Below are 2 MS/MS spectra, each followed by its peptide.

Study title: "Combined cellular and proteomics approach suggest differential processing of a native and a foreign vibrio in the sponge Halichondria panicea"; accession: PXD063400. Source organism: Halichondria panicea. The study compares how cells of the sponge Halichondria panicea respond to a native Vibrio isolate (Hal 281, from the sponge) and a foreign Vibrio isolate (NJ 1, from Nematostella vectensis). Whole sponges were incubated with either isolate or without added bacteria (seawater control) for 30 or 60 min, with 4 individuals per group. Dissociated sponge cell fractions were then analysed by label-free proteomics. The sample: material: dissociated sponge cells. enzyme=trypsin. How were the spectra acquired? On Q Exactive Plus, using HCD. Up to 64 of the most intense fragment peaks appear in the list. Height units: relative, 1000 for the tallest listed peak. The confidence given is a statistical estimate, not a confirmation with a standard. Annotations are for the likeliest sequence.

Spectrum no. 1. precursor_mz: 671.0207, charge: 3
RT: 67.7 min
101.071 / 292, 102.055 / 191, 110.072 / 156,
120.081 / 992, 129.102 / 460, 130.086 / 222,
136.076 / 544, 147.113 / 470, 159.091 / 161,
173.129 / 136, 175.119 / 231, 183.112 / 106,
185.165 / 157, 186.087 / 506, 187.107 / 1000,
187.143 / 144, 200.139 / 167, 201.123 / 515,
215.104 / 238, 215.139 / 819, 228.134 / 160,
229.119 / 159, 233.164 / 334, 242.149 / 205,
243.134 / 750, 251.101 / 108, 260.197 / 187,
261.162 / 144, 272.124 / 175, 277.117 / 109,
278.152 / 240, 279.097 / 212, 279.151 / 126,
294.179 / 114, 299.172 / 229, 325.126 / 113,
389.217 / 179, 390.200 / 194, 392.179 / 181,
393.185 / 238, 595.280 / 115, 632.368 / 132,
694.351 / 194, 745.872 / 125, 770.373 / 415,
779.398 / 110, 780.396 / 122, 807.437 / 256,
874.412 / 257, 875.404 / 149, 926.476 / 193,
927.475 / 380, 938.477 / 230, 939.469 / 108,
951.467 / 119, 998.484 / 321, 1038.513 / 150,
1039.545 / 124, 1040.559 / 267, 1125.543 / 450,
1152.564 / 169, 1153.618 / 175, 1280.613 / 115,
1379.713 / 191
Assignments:
120.081,F immonium
215.139,a2
243.134,b2
136.076,Y immonium
147.113,y1
129.102,y1-H2O
101.071,Q immonium
130.086,y1-NH3
390.200,b3
1379.713,y11
102.055,E immonium
260.197,y2
392.179,int(DYI)
389.217,int(FLQ)
1152.564,y9
632.368,y5
745.872,y12-NH3²⁺
1280.613,y10
Sequence: LEFLQVQEDYIKDELK isolated at M+1 [confident, 98%]

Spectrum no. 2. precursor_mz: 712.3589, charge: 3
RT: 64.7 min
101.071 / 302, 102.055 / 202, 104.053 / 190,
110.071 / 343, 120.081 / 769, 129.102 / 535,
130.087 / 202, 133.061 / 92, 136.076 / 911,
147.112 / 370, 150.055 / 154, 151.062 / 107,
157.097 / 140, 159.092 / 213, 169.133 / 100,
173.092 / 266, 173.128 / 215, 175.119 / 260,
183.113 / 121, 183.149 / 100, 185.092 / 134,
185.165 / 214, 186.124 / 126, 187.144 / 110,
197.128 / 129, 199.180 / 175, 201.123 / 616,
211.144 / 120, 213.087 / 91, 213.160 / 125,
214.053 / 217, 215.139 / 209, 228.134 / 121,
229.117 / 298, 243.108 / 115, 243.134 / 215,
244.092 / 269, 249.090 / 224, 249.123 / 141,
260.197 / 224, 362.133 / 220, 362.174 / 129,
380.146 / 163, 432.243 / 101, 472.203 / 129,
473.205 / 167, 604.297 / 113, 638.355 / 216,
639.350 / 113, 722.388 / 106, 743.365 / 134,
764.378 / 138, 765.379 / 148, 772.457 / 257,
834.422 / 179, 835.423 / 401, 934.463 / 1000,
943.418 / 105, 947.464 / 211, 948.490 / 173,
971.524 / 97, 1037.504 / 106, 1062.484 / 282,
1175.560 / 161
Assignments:
120.081,F immonium
129.102,y1-H2O
147.112,y1
110.071,H immonium
101.071,Q immonium
1062.484,y10
260.197,y2
249.090,b2
947.464,y9
130.087,y1-NH3
102.055,E immonium
104.053,M immonium
473.205,b4-H2O
1175.560,y11
743.365,y7
185.092,b2-CH4SO
362.174,b3
604.297,b5
432.243,y4
Sequence: TM(+15.99)LELLNQLDGFSSHGDIK isolated at M+1 [fairly confident, 95%]